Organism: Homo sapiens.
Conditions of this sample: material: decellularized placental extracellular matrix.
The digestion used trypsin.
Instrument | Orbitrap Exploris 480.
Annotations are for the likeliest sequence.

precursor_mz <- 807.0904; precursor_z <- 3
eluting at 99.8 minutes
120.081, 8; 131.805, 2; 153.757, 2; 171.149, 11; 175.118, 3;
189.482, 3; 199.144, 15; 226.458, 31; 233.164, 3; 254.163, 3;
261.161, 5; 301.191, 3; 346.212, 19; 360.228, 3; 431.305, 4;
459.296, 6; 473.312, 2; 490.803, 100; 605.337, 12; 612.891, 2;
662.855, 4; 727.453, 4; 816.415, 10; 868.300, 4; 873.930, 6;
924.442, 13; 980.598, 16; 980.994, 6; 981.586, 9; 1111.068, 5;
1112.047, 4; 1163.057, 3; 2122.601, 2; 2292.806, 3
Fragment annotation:
175.118: y1
727.453: y7
980.598: y9
490.803: y9^2
605.337: y12^2
662.855: y13^2
816.415: y16^2
873.930: y17^2
924.442: y18^2
980.994: y19^2
1111.068: y21^2
199.144: b2
346.212: b3
459.296: b4
171.149: a2
431.305: a4
233.164: internal FL-CO
254.163: internal PR
261.161: internal FL
360.228: internal VFL
473.312: internal VFLI
120.081: F immonium
Plausible peptides:
#1 VVFLITDGYSN[+0.9840]GGDPRPIAASLR (98%)
Precursor error: -2.0 ppm; Intensity explained: 79%; Cleavages seen: 11 of 22; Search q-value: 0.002; Species: Homo sapiens